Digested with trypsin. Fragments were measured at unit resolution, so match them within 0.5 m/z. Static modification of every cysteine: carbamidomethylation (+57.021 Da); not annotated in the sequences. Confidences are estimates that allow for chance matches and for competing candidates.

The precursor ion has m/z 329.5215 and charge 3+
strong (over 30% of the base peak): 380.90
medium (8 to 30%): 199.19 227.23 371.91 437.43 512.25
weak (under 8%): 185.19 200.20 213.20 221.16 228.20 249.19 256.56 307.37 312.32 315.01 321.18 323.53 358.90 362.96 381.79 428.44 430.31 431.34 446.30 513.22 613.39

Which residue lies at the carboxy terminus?
K (lysine).

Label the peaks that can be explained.
a(2) = 199.19, b(2) = 227.23, y(5)++ = 307.37, y(6)-H2O++ = 371.91, y(6)++ = 380.90, y(7)-H2O++ = 428.44, y(7)++ = 437.43, y(4) = 512.25, y(4) 13C = 513.22, y(5) = 613.39

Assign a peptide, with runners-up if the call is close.
#1 LLFTPMHK (prob. 0.99)

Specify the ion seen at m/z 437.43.
The peak at m/z 437.43 comes from y(7)++, that is, the last 7 residues (LFTPMHK), charge 2+.

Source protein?
Fermitin family-like protein 2 (CGI_10011808, K1QAR9), residues 87 to 94.

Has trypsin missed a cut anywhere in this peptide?
Missed cleavages: none.

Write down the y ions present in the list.
y4, y5, y6 and y7.